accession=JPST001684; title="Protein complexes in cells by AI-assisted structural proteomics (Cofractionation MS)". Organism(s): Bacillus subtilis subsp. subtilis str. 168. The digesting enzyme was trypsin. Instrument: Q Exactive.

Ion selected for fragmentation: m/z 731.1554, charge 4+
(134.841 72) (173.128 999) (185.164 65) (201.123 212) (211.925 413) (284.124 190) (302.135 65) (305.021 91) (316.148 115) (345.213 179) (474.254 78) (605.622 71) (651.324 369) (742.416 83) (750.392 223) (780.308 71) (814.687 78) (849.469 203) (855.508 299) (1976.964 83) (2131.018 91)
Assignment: GRGSVATLLVQTGTLHVGDPIVVGNTFGR
Confidence: uncertain
Not ruled out: none
Neutral mass: 2920.592 Da
Annotation: 651.324 is y6, 750.392 is y7, 742.416 is b8, 855.508 is b9